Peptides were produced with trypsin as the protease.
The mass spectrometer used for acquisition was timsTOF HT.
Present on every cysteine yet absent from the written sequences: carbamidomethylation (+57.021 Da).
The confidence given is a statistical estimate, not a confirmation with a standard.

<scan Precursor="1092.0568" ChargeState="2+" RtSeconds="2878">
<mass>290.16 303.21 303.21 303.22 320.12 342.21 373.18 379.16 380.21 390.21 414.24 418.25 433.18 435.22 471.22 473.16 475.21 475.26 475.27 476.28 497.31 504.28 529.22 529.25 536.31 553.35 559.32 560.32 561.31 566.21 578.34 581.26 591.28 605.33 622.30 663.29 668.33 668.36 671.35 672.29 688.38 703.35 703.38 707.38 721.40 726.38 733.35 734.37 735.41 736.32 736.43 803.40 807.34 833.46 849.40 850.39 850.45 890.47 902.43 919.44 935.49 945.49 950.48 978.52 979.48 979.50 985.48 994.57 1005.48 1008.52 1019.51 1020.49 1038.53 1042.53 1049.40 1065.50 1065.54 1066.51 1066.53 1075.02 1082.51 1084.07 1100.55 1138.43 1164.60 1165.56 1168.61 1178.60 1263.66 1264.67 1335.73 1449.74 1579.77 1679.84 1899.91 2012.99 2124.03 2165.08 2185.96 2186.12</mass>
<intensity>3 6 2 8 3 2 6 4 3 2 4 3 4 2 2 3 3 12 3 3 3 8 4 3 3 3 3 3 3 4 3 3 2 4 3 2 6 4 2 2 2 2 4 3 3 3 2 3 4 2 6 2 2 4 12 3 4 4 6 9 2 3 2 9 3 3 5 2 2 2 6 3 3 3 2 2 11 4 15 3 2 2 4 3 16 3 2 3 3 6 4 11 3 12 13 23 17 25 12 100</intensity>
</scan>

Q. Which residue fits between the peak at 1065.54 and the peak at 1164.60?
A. Subtraction gives 99.06, which matches the residue mass of valine (V) (99.07).

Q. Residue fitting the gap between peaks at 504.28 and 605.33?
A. The separation is 101.05, consistent with threonine (T) at residue mass 101.05.

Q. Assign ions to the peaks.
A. 303.21 = y2+ +KR | 475.26 = y4+ +GD | 735.41 = y6+ +FI | 850.45 = y7+ +D | 1065.54 = y9+ +SQ | 1164.60 = y10+ +V | 1263.66 = y11+ +V | 1449.74 = y13+ +DA | 1679.84 = y15+ +TE | 1899.91 = y17+ +GY | 2012.99 = y18+ +L | 504.28 = b5+ | 605.33 = b6+ +T | 734.37 = b7+ +E | 849.40 = b8+ +D | 1019.51 = b10+ +AV | 902.43 = b9-H2O+ | 1100.55 = b11-H2O+

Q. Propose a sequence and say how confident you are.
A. GILGYTEDAVVSQDFIGDKR
Certainty: high